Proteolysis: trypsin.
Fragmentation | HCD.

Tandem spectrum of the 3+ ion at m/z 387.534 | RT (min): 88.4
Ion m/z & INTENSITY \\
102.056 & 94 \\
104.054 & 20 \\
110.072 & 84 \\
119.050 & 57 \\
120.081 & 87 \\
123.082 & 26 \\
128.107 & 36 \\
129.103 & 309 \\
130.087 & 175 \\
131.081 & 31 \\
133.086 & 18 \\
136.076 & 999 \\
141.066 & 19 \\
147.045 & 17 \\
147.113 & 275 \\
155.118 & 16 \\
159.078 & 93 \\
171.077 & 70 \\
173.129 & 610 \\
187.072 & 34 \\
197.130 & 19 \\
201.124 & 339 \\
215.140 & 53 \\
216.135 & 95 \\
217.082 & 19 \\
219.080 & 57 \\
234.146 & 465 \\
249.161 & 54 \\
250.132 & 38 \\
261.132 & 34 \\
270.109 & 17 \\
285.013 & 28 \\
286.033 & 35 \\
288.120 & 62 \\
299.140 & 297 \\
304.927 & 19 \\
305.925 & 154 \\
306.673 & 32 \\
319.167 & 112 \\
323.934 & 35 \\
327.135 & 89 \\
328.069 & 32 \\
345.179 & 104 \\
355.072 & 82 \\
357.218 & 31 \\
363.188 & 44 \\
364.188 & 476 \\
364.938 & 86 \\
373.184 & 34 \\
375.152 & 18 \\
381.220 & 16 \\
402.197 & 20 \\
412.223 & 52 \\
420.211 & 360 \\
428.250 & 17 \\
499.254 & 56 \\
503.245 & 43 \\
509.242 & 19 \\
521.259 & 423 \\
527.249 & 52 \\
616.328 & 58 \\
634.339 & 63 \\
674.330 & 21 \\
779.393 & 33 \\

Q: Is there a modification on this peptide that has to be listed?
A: No.

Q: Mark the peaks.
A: 147.113 y1 +K | 234.146 y2 +S | 363.188 y3 +E | 420.211 y4 +G | 521.259 y5 +T | 261.132 y5^2+ | 634.339 y6 +I | 201.124 b2 +SI | 364.188 b3 +Y | 527.249 b4 +Y | 129.103 y1-H2O | 130.087 y1-NH3 | 216.135 y2-H2O | 345.179 y3-H2O | 402.197 y4-H2O | 503.245 y5-H2O | 616.328 y6-H2O | 779.393 y7-H2O | 509.242 b4-H2O | 173.129 a2 | 499.254 a4 | 131.081 int(TG-CO) | 141.066 int(TG-H2O) | 159.078 int(TG) | 187.072 int(GE) | 197.130 int(IT-H2O) | 215.140 int(IT) | 217.082 int(ES) | 270.109 int(TGE-H2O) | 288.120 int(TGE) | 299.140 int(YY-CO) | 327.135 int(YY) | 375.152 int(TGES) | 102.056 imm(E) | 136.076 imm(Y)

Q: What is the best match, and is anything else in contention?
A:
#1 SIYYITGESK [99%]

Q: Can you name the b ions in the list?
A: b2, b3 and b4.